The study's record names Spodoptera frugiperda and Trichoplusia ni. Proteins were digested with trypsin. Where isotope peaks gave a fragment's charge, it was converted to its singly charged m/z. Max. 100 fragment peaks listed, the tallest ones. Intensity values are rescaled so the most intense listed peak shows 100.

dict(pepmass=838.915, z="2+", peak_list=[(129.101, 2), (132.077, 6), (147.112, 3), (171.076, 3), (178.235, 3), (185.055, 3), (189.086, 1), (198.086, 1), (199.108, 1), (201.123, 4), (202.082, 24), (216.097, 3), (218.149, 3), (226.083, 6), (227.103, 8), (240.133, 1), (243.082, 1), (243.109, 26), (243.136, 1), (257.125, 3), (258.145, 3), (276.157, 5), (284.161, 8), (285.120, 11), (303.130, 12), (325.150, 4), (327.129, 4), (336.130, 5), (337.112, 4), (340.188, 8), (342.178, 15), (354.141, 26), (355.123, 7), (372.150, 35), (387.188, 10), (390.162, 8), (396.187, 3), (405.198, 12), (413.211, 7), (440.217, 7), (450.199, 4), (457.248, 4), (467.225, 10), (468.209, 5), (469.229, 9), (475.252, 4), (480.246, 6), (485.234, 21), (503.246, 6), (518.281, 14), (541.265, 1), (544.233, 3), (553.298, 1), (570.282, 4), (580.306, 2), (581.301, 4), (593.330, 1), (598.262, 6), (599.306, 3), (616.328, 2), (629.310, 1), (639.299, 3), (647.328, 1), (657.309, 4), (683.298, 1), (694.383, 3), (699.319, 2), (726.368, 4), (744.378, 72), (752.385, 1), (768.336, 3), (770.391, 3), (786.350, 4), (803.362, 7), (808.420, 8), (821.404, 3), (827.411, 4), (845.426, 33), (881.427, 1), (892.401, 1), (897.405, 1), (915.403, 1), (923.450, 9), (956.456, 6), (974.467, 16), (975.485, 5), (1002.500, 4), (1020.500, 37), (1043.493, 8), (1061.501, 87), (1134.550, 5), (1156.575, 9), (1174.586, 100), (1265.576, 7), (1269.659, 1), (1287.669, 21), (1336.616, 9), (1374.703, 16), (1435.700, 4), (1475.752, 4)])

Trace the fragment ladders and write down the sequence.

The precursor m/z of 838.915 at charge 2+ translates to a neutral mass of 1675.815 Da.

y series from the C-terminal end, starting value H2O + H+ (19.018):
y1 147.112: +128.094 = K
y2 276.157: +129.045 = E
y3 405.198: +129.041 = E
y4 518.281: +113.083 = L/I
y5 647.328: +129.047 = E
y6 744.378: +97.050 = P
y7 845.426: +101.048 = T
y8 974.467: +129.041 = E
y9 1061.501: +87.034 = S
y10 1174.586: +113.085 = L/I
y11 1287.669: +113.083 = L/I
y12 1374.703: +87.034 = S
y13 1475.752: +101.049 = T
Remaining mass between the last y ion and MH+: 201.07 = a gap that fits N + S (order open)

Stepping through the b ions from the N-terminus, beginning from a proton (1.007):
b2 202.082: +201.075 = a gap that fits N + S (order open)
b3 303.130: +101.048 = T
b4 390.162: +87.032 = S
b5 503.246: +113.084 = L/I
b6 616.328: +113.082 = L/I

Reading, N- to C-terminus: <201.075>TSLLSETPELEEK (unresolved stretches are given as masses). L is written for L/I.

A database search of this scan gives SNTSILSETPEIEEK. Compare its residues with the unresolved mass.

The gap of 201.075 is SN, calculated 201.075.
Its calculated mass is 1675.815 Da, and the precursor gives 1675.815.

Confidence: confident
Peak identities: y1-H2O = 129.101, y1 = 147.112, internal TS-H2O = 171.076, b2-NH3 = 185.055, internal TS = 189.086, internal NT-H2O = 198.086, internal TP = 199.108, internal SI = 201.123, b2 = 202.082, internal NT = 216.097, internal PE = 227.103, internal EI = 243.136, y2-H2O = 258.145, y2 = 276.157, b3-H2O = 285.120, b3 = 303.130, internal PEI = 340.188, b4-H2O = 372.150, y3-H2O = 387.188, b4 = 390.162, y3 = 405.198, internal PEIE = 469.229, a5 = 475.252, b5-H2O = 485.234, b5 = 503.246, y4 = 518.281, b6-NH3 = 599.306, b6 = 616.328, y5-H2O = 629.310, y5 = 647.328, y6-H2O = 726.368, y6 = 744.378, y7-H2O = 827.411, y7 = 845.426, y8-H2O = 956.456, y8 = 974.467, y9-H2O = 1043.493, y9 = 1061.501, y10-H2O = 1156.575, y10 = 1174.586, y11-H2O = 1269.659, y11 = 1287.669, y12 = 1374.703, y13 = 1475.752